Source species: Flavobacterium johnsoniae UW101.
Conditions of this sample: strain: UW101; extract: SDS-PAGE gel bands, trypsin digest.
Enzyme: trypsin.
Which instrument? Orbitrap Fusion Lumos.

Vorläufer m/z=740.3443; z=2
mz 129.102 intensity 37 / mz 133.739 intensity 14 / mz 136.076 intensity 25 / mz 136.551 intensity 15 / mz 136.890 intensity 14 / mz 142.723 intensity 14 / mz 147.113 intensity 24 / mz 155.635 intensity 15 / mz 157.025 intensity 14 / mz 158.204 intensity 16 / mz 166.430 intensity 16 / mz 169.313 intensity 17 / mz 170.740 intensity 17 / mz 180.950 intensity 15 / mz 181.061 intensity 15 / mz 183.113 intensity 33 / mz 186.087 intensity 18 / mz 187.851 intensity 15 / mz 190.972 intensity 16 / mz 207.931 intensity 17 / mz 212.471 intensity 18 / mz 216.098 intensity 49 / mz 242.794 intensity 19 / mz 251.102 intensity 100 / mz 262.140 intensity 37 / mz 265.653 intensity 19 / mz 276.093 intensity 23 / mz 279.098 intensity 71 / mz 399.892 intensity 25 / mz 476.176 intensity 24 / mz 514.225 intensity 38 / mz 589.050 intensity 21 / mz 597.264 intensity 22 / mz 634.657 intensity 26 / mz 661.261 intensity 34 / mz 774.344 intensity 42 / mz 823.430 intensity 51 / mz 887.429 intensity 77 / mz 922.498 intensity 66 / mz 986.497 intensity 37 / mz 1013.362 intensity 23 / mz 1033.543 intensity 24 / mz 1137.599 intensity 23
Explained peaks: {"147.113": "y(1)", "262.140": "y(2)", "514.225": "y(4)", "661.261": "y(5)", "774.344": "y(6)", "887.429": "y(7)", "986.497": "y(8)", "279.098": "b(2)", "129.102": "y(1)-H2O", "597.264": "y(5)-CH4SO", "823.430": "y(7)-CH4SO", "922.498": "y(8)-CH4SO", "476.176": "b(4)-H2O", "251.102": "a(2)", "216.098": "SQ internal", "136.076": "Y immonium"}
Interpretation: DYSQVLIM(+15.99)HDDK
Est. probability: 0.99
Modified residues: oxidation on M8
Elemental formula: C63H98N16O23S
Precursor mass error: +2.0 ppm
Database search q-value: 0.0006
Protein: Uncharacterized protein (Fjoh_2059, A5FI83)
Location: 2419-2430
Precursor neutral mass: 1478.674 Da
Stretches of unproven order: D1-Y2, S3-Q4, H9-D10